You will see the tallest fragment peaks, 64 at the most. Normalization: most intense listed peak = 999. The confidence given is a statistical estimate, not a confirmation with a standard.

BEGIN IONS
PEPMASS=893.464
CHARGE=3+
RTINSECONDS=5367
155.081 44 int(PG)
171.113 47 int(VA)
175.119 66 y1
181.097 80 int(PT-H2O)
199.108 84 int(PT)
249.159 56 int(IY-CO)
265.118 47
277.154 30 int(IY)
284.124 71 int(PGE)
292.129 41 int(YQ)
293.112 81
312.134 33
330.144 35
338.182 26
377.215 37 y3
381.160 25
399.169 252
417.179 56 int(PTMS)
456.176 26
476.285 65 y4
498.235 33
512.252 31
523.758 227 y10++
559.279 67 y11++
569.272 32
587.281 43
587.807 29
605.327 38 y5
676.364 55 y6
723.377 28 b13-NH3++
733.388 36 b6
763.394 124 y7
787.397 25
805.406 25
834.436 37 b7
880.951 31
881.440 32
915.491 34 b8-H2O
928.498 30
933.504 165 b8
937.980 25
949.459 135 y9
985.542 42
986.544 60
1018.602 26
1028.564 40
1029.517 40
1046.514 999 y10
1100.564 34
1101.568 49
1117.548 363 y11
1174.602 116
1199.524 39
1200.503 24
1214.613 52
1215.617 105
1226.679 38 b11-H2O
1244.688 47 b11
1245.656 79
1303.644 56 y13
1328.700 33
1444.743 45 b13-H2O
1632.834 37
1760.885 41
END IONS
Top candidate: KIYQAETVLPTMSVAPGESAEVTTR 99%
Formula: C116H192N30O40S
Calculated monoisotopic mass: 2677.3633 Da
Explained intensity: 65%
From protein: Membrane protein insertase YidC (yidC, Q5LW11)
Species: Ruegeria pomeroyi

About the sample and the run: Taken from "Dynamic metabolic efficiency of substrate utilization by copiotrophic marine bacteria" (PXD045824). The study covers Alteromonas macleodii and Ruegeria pomeroyi DSS-3. Recorded for this sample: strain: DSS-3; material: cells; medium: glucose + acetate. Cleavage enzyme: trypsin. Instrument | Orbitrap Fusion.